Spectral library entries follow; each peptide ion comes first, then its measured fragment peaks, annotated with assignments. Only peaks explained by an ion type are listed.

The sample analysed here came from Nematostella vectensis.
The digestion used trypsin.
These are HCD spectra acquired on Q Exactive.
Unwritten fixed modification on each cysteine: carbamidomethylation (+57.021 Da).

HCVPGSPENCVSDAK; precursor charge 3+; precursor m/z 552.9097
"129.10","79" "y1-H2O";"147.11","36" "y1";
"201.12","100" "y2-NH3";"218.15","54" "y2";
"298.10","57" "b2";"379.16","36" "b3-H2O";
"397.17","79" "b3";"420.21","40" "y4";
"510.23","58" "y9 2+";"519.28","29" "y5";
"547.23","62" "precursor-NH3 3+";"620.26","48" "b6-H2O";
"638.27","45" "b6";"793.36","42" "y7"
ID confidence: very high

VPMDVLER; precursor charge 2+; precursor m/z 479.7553
"70.07","91" "imm P";"72.08","53" "imm V";
"84.04","7" "imm E-H2O";"86.10","100" "imm L/I";
"102.06","6" "imm E";"104.05","12" "imm M";
"169.13","14" "a2";"175.12","19" "y1";
"197.13","20" "b2";"201.11","27" "internal PM-CO";
"229.10","10" "internal PM";"344.13","8" "internal PMD";
"430.22","90" "y7 2+";"516.31","12" "y4";
"631.34","34" "y5";"762.38","27" "y6";
"859.43","9" "y7"
ID confidence: very high

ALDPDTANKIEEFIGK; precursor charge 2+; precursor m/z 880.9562
"129.10","27" "y1-H2O";"130.09","7" "y1-NH3";
"147.11","17" "y1";"157.13","23" "a2";
"185.13","17" "b2";"186.12","8" "y2-H2O";
"204.13","45" "y2";"213.09","7" "internal DP";
"229.12","5" "internal LD";"300.16","14" "b3";
"314.14","8" "internal PDT";"317.22","14" "y3";
"328.11","5" "internal DPD";"464.29","10" "y4";
"593.33","7" "y5";"625.34","12" "y11 2+";
"722.37","17" "y6";"731.38","100" "y13 2+";
"780.38","5" "y14-NH3 2+";"788.90","18" "y14 2+";
"835.45","8" "y7";"872.44","7" "precursor-NH3 2+";
"963.55","6" "y8";"1148.63","6" "y10";
"1297.64","6" "b12";"1461.76","12" "y13"
ID confidence: very high